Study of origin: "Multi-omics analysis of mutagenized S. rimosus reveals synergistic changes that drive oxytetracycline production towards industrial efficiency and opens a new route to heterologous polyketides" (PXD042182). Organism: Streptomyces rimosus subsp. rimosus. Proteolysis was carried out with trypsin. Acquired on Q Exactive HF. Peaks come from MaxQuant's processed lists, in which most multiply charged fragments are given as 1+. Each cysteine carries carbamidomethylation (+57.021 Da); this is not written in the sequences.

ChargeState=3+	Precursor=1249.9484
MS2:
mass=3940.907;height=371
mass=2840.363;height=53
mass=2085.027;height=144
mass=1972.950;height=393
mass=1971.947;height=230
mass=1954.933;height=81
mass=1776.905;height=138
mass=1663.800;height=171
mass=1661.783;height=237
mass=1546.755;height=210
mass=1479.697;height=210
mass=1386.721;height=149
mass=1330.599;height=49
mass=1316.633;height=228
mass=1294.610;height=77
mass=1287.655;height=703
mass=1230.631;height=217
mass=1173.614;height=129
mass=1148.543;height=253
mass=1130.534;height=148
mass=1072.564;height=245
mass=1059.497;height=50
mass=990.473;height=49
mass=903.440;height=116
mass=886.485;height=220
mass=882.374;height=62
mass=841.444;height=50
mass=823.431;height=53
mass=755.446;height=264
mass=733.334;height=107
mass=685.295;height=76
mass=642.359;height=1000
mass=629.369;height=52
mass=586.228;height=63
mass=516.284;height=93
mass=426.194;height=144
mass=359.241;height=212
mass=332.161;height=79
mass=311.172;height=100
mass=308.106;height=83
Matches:
- FCPTGGIGLSSAPAYLALPNVDCVGGTWMLPADALR (confidence 99%)
PTMs: only the fixed ones
Error: -0.7 ppm
Share of listed intensity explained: 86%
Backbone bonds with an ion: 20 of 35
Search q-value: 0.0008
Protein: 2-dehydro-3-deoxy-phosphogluconate aldolase (eda, A0ABY3Z8S6)
Protein's organism: Streptomyces rimosus
Precursor neutral mass: 3746.823 Da
Explained peaks:
- 308.106: b2
- 311.172: int. PNV
- 332.161: int. PAY
- 359.241: y3
- 516.284: int. PAYLA
- 586.228: int. PNVDC
- 629.369: int. PAYLAL
- 642.359: y6
- 685.295: int. PNVDCV
- 733.334: b7
- 755.446: y7
- 886.485: y8
- 903.440: b9
- 990.473: b10
- 1059.497: b11-H2O
- 1072.564: y9
- 1130.534: b12-H2O
- 1148.543: b12
- 1173.614: y10
- 1230.631: y11
- 1287.655: y12
- 1316.633: b14
- 1386.721: y13
- 1479.697: b15
- 1546.755: y14
- 1661.783: y15
- 1776.905: b18
- 1954.933: y18-NH3
- 1971.947: y18
- 1972.950: y18 isotope
- 2085.027: y19